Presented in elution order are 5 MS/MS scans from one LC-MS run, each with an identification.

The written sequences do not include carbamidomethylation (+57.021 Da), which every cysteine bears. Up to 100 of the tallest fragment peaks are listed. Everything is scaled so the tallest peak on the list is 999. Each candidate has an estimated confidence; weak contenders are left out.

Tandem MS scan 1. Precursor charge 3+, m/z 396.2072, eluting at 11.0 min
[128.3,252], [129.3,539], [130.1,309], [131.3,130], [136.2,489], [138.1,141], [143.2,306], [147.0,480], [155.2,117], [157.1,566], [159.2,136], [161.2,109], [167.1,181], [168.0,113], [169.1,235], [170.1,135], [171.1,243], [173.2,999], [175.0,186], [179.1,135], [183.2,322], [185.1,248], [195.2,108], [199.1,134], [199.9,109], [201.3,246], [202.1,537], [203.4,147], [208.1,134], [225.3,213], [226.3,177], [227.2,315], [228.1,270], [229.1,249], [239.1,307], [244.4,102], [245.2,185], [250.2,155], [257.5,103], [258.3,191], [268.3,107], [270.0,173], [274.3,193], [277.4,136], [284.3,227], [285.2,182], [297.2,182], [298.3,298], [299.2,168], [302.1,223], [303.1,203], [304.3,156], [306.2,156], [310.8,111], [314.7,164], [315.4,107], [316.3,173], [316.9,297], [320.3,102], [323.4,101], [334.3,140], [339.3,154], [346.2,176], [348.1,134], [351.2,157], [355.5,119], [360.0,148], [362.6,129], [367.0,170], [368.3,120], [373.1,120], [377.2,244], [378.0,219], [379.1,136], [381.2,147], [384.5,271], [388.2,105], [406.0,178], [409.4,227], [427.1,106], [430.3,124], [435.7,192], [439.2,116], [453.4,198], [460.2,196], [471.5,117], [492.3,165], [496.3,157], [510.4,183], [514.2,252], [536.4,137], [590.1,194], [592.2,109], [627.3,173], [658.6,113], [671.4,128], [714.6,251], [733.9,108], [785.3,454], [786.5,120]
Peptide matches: {"SNTVASLHTEK": "fairly confident, 90%"}
Molecular formula: C49H83N15O19 | Theoretical neutral mass: 1185.5990 Da | Explained intensity: 13% | Neutral mass: 1185.600 Da
What each peak is:
147.0	y1+
202.1	b2+
239.1	y6+++
377.2	y3+
514.2	y4+
627.3	y5+
785.3	y7+
786.5	y7+ isotope

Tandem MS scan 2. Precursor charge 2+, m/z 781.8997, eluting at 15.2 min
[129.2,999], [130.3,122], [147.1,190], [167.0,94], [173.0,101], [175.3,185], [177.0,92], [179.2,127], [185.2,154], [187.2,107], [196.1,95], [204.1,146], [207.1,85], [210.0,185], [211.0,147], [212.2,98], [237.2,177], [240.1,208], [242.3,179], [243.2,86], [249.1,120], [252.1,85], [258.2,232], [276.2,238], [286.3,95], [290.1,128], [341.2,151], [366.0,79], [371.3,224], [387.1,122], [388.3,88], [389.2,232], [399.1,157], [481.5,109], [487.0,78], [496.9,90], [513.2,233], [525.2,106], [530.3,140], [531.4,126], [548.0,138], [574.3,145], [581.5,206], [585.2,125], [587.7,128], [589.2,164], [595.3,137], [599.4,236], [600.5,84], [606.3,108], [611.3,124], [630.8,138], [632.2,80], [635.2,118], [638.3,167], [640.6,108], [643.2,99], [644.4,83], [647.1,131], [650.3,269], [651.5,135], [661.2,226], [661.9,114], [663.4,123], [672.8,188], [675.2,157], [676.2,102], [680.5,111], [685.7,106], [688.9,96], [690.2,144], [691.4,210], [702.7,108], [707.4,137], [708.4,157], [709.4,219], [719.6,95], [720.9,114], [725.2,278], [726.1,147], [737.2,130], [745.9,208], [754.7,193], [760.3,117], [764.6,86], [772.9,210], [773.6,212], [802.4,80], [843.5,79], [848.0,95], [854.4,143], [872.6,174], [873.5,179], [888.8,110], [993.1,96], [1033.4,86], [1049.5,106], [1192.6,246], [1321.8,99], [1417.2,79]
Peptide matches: {"SGPEPLQEGPGPKGGR": "confident, 99%"}
Molecular formula: C66H107N21O23 | Theoretical neutral mass: 1561.7849 Da | Explained intensity: 14% | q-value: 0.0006 | Neutral mass: 1561.785 Da
What each peak is:
175.3	y1+
242.3	b3+
371.3	b4+
581.5	b6+
691.4	b7-H2O+
709.4	b7+
772.9	prec-H2O++
854.4	y9+
1049.5	b11+
1192.6	y12+
1321.8	y13+

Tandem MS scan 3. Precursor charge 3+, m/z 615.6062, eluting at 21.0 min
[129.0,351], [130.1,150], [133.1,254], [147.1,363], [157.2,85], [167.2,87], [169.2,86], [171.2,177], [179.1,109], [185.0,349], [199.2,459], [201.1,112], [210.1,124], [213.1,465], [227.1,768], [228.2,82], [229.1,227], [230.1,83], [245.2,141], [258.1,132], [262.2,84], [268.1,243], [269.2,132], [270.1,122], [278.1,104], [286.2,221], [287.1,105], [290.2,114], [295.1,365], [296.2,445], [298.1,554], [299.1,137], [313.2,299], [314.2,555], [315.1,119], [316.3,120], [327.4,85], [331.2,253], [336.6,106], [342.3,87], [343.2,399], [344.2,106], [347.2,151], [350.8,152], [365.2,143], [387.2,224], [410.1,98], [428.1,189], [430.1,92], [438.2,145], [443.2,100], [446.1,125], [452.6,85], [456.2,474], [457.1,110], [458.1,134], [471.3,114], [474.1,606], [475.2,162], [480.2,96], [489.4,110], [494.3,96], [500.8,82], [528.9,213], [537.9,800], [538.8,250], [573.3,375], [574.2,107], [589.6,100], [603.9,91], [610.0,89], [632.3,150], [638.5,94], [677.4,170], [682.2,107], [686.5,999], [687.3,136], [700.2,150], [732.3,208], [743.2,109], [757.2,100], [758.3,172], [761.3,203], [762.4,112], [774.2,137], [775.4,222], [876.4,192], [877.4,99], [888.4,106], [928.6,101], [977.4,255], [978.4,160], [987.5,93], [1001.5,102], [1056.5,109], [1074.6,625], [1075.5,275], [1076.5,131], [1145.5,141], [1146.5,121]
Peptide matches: {"ESPQEEGKEM[Oxidation]FATMSK": "fairly confident, 95%", "ESPQEEGKEMFATM[Oxidation]SK": "doubtful, 5%"}
The site of the modification is ambiguous.
Molecular formula: C76H121N19O30S2 | Theoretical neutral mass: 1843.7968 Da | Explained intensity: 16% | Neutral mass: 1843.797 Da
What each peak is, taking the likeliest candidate:
129.0	y1-H2O+
147.1	y1+
286.2	a3+ or b5++
296.2	b3-H2O+
314.2	b3+
347.2	y3-H2O+
365.2	y3+
443.2	b8++
573.3	y10++
700.2	b6+
757.2	b7+
1145.5	y10+
1146.5	y10+ isotope

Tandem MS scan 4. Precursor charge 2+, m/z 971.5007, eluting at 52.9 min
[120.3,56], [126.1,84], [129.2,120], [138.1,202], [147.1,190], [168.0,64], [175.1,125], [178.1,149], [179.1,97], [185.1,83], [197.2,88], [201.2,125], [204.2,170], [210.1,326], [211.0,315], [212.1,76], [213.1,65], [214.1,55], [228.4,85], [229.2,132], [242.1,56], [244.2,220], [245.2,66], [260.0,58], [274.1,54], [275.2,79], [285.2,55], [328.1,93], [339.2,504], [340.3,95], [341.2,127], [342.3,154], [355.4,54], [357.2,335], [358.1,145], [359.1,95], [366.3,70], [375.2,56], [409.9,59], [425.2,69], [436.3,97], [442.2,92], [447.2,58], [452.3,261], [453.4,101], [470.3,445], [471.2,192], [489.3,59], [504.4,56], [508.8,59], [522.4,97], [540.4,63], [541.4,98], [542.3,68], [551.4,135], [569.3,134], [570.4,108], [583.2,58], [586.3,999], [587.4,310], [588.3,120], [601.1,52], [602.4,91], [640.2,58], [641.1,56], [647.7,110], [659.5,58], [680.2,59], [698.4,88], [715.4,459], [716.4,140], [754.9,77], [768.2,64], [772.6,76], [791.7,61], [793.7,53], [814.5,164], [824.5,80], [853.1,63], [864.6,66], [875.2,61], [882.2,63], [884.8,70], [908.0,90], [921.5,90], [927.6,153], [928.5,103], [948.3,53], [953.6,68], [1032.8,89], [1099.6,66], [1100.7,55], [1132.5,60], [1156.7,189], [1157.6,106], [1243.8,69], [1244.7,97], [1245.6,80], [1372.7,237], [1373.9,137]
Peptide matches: {"LDKIAGILPLDNEDQCK": "confident, 98%"}
Molecular formula: C83H140N22O29S | Theoretical neutral mass: 1940.9877 Da | Explained intensity: 21% | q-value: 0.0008 | Neutral mass: 1940.987 Da
What each peak is:
129.2	y1-H2O+
147.1	y1+
201.2	a2+
229.2	b2+
339.2	b3-H2O+
357.2	b3+
442.2	a4+
452.3	b4-H2O+
470.3	b4+
471.2	b4+ isotope
541.4	b5+
824.5	b8+
921.5	b9+

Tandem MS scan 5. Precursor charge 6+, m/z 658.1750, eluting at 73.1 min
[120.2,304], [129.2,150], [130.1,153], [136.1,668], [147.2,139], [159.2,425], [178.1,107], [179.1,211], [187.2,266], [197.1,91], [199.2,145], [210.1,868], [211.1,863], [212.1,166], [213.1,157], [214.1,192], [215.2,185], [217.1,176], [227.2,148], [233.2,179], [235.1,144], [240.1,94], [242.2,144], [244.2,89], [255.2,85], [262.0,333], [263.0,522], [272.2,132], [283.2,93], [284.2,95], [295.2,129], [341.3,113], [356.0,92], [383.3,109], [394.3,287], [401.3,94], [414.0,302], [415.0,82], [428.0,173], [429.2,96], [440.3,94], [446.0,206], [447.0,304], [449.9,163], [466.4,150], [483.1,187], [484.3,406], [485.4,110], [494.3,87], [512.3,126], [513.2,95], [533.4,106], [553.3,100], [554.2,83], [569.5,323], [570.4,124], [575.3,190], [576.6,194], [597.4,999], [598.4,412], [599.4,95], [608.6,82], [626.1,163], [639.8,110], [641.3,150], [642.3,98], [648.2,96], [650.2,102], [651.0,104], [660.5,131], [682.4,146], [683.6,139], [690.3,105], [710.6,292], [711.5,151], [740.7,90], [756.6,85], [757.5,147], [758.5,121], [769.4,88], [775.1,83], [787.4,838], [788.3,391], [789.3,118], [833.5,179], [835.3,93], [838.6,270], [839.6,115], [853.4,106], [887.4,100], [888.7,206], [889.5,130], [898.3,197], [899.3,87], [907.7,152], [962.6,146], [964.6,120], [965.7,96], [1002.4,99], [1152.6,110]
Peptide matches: {"RILTILQWLTLPDHERPSVYAFYSEQPDFSGHK": "confident, 98%"}
Molecular formula: C183H271N47O51 | Theoretical neutral mass: 3943.0057 Da | Explained intensity: 38% | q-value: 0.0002 | Neutral mass: 3943.006 Da
What each peak is:
120.2	Imm-F
130.1	y1-NH3+
136.1	Imm-Y
147.2	y1+
159.2	Imm-W
242.2	a2+
284.2	y2+
341.3	y3+
356.0	b6++
383.3	b3+
394.3	y7++
466.4	b4-H2O+
484.3	b4+
485.4	b4+ isotope
569.5	b9++
575.3	y5+
597.4	b5+
598.4	b5+ isotope
690.3	y6+
710.6	b6+
711.5	b6+ isotope
769.4	y7-H2O+
787.4	y7+
788.3	y7+ isotope
838.6	b7+
839.6	b7+ isotope

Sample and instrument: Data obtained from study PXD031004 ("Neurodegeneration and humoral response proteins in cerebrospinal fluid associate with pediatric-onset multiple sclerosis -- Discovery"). Taxon: Homo sapiens. Sample conditions: material: cerebrospinal fluid; time: first demyelinating attack. Proteolysis was carried out with trypsin. MS used: Orbitrap Fusion. Fragment masses are of low resolution, good to about 0.5 m/z.